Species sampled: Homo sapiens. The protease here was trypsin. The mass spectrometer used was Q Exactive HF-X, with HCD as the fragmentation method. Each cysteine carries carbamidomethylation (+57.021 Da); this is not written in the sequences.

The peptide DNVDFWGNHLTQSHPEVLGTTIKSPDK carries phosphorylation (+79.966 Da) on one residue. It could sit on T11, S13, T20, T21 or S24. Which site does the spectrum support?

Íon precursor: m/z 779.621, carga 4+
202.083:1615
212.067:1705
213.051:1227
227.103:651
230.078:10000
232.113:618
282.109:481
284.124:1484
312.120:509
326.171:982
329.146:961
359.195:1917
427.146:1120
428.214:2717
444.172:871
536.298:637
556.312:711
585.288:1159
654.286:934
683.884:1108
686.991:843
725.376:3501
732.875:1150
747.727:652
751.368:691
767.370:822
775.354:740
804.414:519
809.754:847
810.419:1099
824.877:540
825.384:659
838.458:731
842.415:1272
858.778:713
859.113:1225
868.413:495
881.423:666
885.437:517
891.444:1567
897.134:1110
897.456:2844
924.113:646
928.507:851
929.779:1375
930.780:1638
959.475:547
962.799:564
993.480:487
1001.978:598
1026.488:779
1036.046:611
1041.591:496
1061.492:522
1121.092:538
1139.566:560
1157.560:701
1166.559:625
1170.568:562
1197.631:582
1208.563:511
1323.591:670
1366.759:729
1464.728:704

Localization to S24 is in line with y(5) at 654.286 and y(6) at 767.370; localization to T21 is not. Placement on S24 fits y(5) at 654.286, y(6) at 767.370 and y(7) at 868.413; placement on T20 does not. S24, not S13, is consistent with y(5) at 654.286, y(13)²⁺ at 732.875 and y(6) at 767.370. The modification is assigned to S24: DNVDFWGNHLTQSHPEVLGTTIKS[Phospho]PDK.

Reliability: 99%
Peak labels:
ion	m/z
y(3)	359.20
y(5)	654.29
y(6)	767.37
y(7)	868.41
y(9)	1026.49
y(10)	1139.57
y(13)	1464.73
y(13)²⁺	732.88
y(17)²⁺	959.48
y(22)³⁺	842.42
y(23)³⁺	891.44
y(24)³⁺	929.78
y(25)³⁺	962.80
b(2)	230.08
b(3)	329.15
b(4)	444.17
y(4)-H3PO4	428.21
y(5)-H3PO4	556.31
y(9)-H3PO4	928.51
y(10)-H3PO4	1041.59
y(13)-H3PO4	1366.76
y(13)-H3PO4²⁺	683.88
y(21)-H3PO4²⁺	1121.09
b(2)-H2O	212.07
b(2)-NH3	213.05
b(3)-NH3	312.12
b(4)-NH3	427.15
a(2)	202.08
prec-NH3⁴⁺	775.35
internal PE	227.10
internal PEV	326.17